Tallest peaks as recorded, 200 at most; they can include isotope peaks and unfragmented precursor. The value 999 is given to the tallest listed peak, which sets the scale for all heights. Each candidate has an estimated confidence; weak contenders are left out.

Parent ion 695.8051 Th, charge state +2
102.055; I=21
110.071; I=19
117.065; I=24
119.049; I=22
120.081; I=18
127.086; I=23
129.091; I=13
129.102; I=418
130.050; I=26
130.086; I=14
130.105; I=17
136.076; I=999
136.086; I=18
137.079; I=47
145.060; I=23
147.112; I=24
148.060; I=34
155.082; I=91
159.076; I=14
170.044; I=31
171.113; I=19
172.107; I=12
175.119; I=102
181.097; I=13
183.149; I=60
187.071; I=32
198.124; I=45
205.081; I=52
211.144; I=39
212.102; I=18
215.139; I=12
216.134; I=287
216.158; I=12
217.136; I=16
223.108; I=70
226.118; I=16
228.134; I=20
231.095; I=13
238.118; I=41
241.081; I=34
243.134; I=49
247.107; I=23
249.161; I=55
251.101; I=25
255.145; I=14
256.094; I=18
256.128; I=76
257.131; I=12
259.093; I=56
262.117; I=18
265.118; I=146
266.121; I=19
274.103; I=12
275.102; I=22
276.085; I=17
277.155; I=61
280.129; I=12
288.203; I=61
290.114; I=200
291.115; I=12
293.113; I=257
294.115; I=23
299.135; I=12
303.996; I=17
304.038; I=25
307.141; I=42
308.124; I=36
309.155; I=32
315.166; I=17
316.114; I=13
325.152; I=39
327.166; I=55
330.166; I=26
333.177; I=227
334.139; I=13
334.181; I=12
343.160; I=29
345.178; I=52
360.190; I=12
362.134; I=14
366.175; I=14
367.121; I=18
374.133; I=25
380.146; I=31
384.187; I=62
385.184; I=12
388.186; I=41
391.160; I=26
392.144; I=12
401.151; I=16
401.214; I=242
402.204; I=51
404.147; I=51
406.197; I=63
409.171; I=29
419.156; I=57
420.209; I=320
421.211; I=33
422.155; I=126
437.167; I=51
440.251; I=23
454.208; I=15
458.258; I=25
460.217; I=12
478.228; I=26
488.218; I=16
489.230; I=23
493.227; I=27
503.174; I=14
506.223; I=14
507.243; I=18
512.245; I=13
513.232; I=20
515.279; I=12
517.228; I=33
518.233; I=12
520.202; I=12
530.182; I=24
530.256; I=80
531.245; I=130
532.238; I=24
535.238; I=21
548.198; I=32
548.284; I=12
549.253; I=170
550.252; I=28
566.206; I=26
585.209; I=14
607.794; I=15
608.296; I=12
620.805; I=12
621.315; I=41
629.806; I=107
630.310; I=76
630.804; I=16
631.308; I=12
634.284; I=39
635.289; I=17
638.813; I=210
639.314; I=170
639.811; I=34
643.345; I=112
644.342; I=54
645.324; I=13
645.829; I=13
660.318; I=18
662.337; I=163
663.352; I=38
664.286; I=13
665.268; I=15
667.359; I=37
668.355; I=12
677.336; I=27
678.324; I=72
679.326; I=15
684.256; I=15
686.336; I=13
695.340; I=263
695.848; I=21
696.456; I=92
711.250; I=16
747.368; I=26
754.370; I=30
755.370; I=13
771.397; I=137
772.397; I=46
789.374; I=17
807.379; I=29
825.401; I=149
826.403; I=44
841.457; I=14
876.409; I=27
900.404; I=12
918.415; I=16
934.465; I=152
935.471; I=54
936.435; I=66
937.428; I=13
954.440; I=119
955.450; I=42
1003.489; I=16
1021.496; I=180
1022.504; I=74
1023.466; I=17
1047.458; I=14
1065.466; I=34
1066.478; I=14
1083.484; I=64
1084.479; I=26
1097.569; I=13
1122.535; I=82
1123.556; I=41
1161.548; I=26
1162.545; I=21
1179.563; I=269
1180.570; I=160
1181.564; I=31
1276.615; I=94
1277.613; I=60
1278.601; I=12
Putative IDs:
- GSYEEYLESKGE - confident
Mods: none
Monoisotopic mass: 1389.5936 Da
Precursor error: +1.5 ppm
Share of listed intensity explained: 37%
Cleavages seen: 10 of 11
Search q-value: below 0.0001
Protein: Probable ATP-binding protein YbiT (HCBAA847_2073, A0AAI8MP28)
Protein positions: 525-536
Measured neutral mass: 1389.596 Da
Fragment ions:
imm E: 102.055
a2: 117.065
y1-H2O: 130.050
imm Y: 136.076
imm Y+i: 137.079
b2: 145.060
y1: 148.060
y2-H2O: 187.071
y2: 205.081
a3: 280.129
b3-H2O: 290.114
b3-H2O+i: 291.115
b3: 308.124
y3-H2O: 315.166
ESK-H2O internal: 327.166
LES internal: 330.166
y3: 333.177
y3+i: 334.181
ESK internal: 345.178
SYE-H2O internal: 362.134
SYE internal: 380.146
EYL-H2O internal: 388.186
y4-H2O: 402.204
YEE-H2O internal: 404.147
EYL internal: 406.197
a4: 409.171
b4-H2O: 419.156
y4: 420.209
y4+i: 421.211
YEE internal: 422.155
b4: 437.167
LESK internal: 458.258
YLES internal: 493.227
y5-H2O: 531.245
EEYL internal: 535.238
b5-H2O: 548.198
y5: 549.253
y5+i: 550.252
b5: 566.206
y6: 662.337
y7-H2O: 807.379
y7: 825.401
y7+i: 826.403
y8-H2O: 936.435
y8: 954.440
y8+i: 955.450
y9-H2O: 1065.466
y9-H2O+i: 1066.478
y9: 1083.484
y9+i: 1084.479
Looks chimeric with: IPGTSYQLEPER, 2+, precursor 695.35. Ions: y1 175.119, b2 211.144, y3 401.214, y4 530.256, y5 643.345, b7 747.368, y6 771.397, y7 934.465, y8 1021.496, y9 1122.535, y10 1179.563, y11 1276.615

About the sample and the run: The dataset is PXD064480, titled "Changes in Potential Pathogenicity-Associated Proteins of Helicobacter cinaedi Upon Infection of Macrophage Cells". The sample comes from Helicobacter cinaedi CCUG 18818 = ATCC BAA-847. Experimental condition: strain: ATCC BAA-847. Proteolysis: trypsin. Data acquired on Q Exactive HF.